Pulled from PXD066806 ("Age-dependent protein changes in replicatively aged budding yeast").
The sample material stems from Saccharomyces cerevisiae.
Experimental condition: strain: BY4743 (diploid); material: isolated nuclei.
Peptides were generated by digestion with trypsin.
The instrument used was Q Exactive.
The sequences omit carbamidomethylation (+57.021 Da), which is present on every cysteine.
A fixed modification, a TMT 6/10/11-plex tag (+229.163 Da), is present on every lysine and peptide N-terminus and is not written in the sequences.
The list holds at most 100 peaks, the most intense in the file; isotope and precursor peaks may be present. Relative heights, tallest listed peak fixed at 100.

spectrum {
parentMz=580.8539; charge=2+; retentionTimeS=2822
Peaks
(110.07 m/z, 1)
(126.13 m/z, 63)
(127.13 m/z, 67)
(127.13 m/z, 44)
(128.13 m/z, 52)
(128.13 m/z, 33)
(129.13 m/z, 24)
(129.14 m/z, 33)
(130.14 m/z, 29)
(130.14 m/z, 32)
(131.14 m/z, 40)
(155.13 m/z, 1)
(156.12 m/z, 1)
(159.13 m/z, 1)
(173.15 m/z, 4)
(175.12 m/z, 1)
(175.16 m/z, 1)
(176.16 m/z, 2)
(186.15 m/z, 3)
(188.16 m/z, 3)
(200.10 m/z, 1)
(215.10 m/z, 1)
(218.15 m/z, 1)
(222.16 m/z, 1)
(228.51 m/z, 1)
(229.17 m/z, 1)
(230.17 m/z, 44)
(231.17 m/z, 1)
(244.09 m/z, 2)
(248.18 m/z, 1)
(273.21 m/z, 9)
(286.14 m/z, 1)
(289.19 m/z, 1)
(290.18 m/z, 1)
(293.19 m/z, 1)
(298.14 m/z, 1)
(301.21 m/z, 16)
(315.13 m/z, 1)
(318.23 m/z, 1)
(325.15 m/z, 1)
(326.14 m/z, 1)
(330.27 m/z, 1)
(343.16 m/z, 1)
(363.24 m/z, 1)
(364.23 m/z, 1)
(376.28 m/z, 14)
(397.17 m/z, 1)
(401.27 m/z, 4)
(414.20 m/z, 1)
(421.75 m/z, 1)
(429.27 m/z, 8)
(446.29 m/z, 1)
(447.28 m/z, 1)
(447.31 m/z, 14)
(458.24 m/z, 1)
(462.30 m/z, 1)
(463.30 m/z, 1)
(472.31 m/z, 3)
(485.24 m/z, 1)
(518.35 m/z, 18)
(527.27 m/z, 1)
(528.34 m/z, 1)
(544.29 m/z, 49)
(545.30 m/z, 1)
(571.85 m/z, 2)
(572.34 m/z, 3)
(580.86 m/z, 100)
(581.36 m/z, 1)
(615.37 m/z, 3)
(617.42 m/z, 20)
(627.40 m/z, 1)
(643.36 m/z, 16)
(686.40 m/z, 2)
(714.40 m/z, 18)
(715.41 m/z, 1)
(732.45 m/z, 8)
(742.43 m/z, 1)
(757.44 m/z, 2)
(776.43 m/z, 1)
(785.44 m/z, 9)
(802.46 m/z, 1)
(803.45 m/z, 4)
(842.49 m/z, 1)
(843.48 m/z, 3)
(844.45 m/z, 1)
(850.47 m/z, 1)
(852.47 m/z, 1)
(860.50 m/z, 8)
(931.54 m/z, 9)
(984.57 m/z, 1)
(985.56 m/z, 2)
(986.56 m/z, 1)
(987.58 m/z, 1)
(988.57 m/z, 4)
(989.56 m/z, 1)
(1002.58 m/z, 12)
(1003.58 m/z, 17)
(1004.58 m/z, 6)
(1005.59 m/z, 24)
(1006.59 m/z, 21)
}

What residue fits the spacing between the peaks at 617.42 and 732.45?
With a residue mass of 115.03, aspartate (D) matches the gap of 115.03.

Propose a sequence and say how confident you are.
AQDVAAK
Confidence: almost certain
Alternative assignments: none found

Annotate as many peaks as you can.
126.13	reporter ion
127.13	reporter ion
127.13	reporter ion
128.13	reporter ion
128.13	reporter ion
129.13	reporter ion
129.14	reporter ion
130.14	reporter ion
130.14	reporter ion
131.14	reporter ion
215.10	DV internal
230.17	cleaved tag
231.17	cleaved tag isotope
244.09	QD internal
273.21	a1
286.14	DVA internal
301.21	b1
343.16	QDV internal
376.28	y1
401.27	a2
414.20	QDVA internal
421.75	y6-H2O²⁺
429.27	b2
447.31	y2
518.35	y3
527.27	b3-NH3
544.29	b3
545.30	b3 isotope
571.85	parent-H2O²⁺
572.34	parent-NH3²⁺
580.86	parent²⁺
581.36	parent²⁺ isotope
615.37	a4
617.42	y4
643.36	b4
686.40	a5
714.40	b5
715.41	y5-NH3
732.45	y5
757.44	a6
785.44	b6
842.49	y6-H2O
843.48	y6-NH3
860.50	y6

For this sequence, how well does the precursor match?
The m/z should be 580.8556 in theory, so the error is -2.9 ppm.

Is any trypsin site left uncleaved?
No missed cleavages.

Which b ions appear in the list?
b1, b2, b3, b4, b5 and b6.

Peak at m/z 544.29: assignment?
Peak m/z 544.29 -> b3: the first 3 residues (AQD), charge 1+.